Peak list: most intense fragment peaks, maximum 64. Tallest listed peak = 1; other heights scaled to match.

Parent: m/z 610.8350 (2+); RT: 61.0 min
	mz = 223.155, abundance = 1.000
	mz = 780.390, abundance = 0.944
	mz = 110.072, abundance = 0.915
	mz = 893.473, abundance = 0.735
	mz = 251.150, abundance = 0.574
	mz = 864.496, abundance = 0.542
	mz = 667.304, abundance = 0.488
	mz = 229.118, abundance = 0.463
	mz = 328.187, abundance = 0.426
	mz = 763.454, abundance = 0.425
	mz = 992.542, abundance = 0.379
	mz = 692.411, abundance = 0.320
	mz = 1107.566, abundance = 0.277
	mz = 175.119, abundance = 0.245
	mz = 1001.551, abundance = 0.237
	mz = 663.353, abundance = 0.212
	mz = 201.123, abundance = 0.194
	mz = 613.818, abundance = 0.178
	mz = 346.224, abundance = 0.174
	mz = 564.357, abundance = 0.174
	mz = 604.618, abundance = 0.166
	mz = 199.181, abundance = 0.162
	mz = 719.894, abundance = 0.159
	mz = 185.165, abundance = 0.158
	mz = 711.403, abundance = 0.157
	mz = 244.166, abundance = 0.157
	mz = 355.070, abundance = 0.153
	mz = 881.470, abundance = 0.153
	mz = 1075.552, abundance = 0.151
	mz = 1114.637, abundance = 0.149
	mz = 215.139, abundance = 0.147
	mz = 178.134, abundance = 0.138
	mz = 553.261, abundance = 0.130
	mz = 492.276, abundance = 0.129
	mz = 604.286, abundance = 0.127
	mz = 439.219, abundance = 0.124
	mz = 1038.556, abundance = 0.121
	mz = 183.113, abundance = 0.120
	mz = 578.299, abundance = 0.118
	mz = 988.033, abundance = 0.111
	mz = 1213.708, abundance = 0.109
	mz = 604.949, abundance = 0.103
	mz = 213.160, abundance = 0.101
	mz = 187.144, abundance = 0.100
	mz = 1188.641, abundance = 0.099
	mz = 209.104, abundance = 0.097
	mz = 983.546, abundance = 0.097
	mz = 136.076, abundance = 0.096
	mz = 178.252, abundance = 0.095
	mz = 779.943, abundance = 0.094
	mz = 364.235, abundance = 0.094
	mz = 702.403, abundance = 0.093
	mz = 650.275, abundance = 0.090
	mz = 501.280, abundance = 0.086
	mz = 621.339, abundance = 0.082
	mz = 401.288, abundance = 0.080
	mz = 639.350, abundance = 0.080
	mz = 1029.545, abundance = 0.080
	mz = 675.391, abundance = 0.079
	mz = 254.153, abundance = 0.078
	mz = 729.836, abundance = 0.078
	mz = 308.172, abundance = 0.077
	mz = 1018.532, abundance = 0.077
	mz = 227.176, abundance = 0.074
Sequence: LDVLLNNYEK
Reliability: fairly confident
Modified residues: none | Chemical formula: C55H89N13O18 | Theoretical neutral mass: 1219.6449 Da | Mass error: +8.7 ppm | Matched intensity: 31% | Bond coverage: 7 of 9 | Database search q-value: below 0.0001 | Neutral mass: 1219.655 Da
Assigned peaks:
	mz = 223.155, abundance = 1.000, label = unassigned
	mz = 780.390, abundance = 0.944, label = y6
	mz = 110.072, abundance = 0.915, label = unassigned
	mz = 893.473, abundance = 0.735, label = y7
	mz = 251.150, abundance = 0.574, label = unassigned
	mz = 864.496, abundance = 0.542, label = unassigned
	mz = 667.304, abundance = 0.488, label = y5
	mz = 229.118, abundance = 0.463, label = b2
	mz = 328.187, abundance = 0.426, label = b3
	mz = 763.454, abundance = 0.425, label = unassigned
	mz = 992.542, abundance = 0.379, label = y8
	mz = 692.411, abundance = 0.320, label = unassigned
	mz = 1107.566, abundance = 0.277, label = y9
	mz = 175.119, abundance = 0.245, label = unassigned
	mz = 1001.551, abundance = 0.237, label = unassigned
	mz = 663.353, abundance = 0.212, label = unassigned
	mz = 201.123, abundance = 0.194, label = a2
	mz = 613.818, abundance = 0.178, label = unassigned
	mz = 346.224, abundance = 0.174, label = unassigned
	mz = 564.357, abundance = 0.174, label = unassigned
	mz = 604.618, abundance = 0.166, label = unassigned
	mz = 199.181, abundance = 0.162, label = unassigned
	mz = 719.894, abundance = 0.159, label = unassigned
	mz = 185.165, abundance = 0.158, label = unassigned
	mz = 711.403, abundance = 0.157, label = unassigned
	mz = 244.166, abundance = 0.157, label = unassigned
	mz = 355.070, abundance = 0.153, label = unassigned
	mz = 881.470, abundance = 0.153, label = unassigned
	mz = 1075.552, abundance = 0.151, label = unassigned
	mz = 1114.637, abundance = 0.149, label = unassigned
	mz = 215.139, abundance = 0.147, label = unassigned
	mz = 178.134, abundance = 0.138, label = unassigned
	mz = 553.261, abundance = 0.130, label = y4
	mz = 492.276, abundance = 0.129, label = unassigned
	mz = 604.286, abundance = 0.127, label = unassigned
	mz = 439.219, abundance = 0.124, label = y3
	mz = 1038.556, abundance = 0.121, label = unassigned
	mz = 183.113, abundance = 0.120, label = unassigned
	mz = 578.299, abundance = 0.118, label = unassigned
	mz = 988.033, abundance = 0.111, label = unassigned
	mz = 1213.708, abundance = 0.109, label = unassigned
	mz = 604.949, abundance = 0.103, label = unassigned
	mz = 213.160, abundance = 0.101, label = unassigned
	mz = 187.144, abundance = 0.100, label = unassigned
	mz = 1188.641, abundance = 0.099, label = unassigned
	mz = 209.104, abundance = 0.097, label = unassigned
	mz = 983.546, abundance = 0.097, label = unassigned
	mz = 136.076, abundance = 0.096, label = imm(Y)
	mz = 178.252, abundance = 0.095, label = unassigned
	mz = 779.943, abundance = 0.094, label = unassigned
	mz = 364.235, abundance = 0.094, label = unassigned
	mz = 702.403, abundance = 0.093, label = unassigned
	mz = 650.275, abundance = 0.090, label = y5-NH3
	mz = 501.280, abundance = 0.086, label = unassigned
	mz = 621.339, abundance = 0.082, label = unassigned
	mz = 401.288, abundance = 0.080, label = unassigned
	mz = 639.350, abundance = 0.080, label = unassigned
	mz = 1029.545, abundance = 0.080, label = unassigned
	mz = 675.391, abundance = 0.079, label = unassigned
	mz = 254.153, abundance = 0.078, label = unassigned
	mz = 729.836, abundance = 0.078, label = unassigned
	mz = 308.172, abundance = 0.077, label = unassigned
	mz = 1018.532, abundance = 0.077, label = unassigned
	mz = 227.176, abundance = 0.074, label = unassigned
Probable second peptide in the scan: HIITSSIEHHAVLHTAQYLLR, charge 4, m/z 610.58; its peaks: 175.12 -> y1, 251.15 -> b2, 364.24 -> b3, 401.29 -> y3, 639.35 -> b6, 692.41 -> y5, 864.50 -> y7, 881.47 -> b8, 1001.55 -> y8, 1018.53 -> b9, 1114.64 -> y9, 1213.71 -> y10

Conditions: The sample analysed here came from Moorella thermoacetica ATCC 39073. Experimental condition: strain: ATCC 39073. The proteins underwent trypsin digestion. Instrument = Orbitrap Fusion Lumos; fragmentation = HCD.